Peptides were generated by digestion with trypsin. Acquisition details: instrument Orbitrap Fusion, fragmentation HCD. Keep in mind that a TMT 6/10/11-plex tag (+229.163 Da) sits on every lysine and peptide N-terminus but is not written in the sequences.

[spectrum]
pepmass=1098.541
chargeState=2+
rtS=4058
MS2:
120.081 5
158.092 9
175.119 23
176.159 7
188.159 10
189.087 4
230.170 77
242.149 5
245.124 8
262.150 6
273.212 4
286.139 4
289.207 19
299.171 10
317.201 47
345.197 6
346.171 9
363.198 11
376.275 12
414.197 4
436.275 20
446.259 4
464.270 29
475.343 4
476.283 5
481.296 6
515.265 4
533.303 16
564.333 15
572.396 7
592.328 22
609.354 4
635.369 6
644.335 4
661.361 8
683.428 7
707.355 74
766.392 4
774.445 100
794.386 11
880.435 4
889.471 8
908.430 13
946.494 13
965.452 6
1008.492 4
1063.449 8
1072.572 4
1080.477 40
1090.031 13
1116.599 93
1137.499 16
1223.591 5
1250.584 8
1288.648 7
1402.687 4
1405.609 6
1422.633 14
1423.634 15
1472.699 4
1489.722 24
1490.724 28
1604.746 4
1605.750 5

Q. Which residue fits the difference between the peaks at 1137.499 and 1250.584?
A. Between the peaks lies a gap of 113.085, matching leucine or isoleucine (L/I), for which the residue mass is 113.084.

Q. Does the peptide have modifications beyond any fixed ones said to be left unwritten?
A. No, nothing to report.

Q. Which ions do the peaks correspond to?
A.
175.119,y(1)
262.150,y(2)
363.198,y(3)
476.283,y(4)
533.303,y(5)
661.361,y(6)
774.445,y(7)
889.471,y(8)
946.494,y(9)
1116.599,y(11)
1288.648,y(13)
1402.687,y(14)
1489.722,y(15)
1604.746,y(16)
317.201,b(1)
464.270,b(2)
592.328,b(3)
707.355,b(4)
794.386,b(5)
908.430,b(6)
965.452,b(7)
1080.477,b(8)
1137.499,b(9)
1250.584,b(10)
1422.633,b(12)
158.092,y(1)-NH3
245.124,y(2)-NH3
346.171,y(3)-NH3
644.335,y(6)-NH3
1472.699,y(15)-NH3
446.259,b(2)-H2O
1063.449,b(8)-NH3
1405.609,b(12)-NH3
289.207,a(1)
436.275,a(2)
564.333,a(3)
766.392,a(5)
880.435,a(6)
1090.031,precursor-NH3^2
189.087,internal TS
242.149,internal LQ
286.139,internal DGI
299.171,internal LQG
414.197,internal GDLQ
120.081,F immonium
230.170,tag ion
1423.634,b(12) iso1
1490.724,y(15) iso1
1605.750,y(16) iso1

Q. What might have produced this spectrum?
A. SFQDSNGDGIGDLQGITSR (99%)

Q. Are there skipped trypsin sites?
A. Count: 0.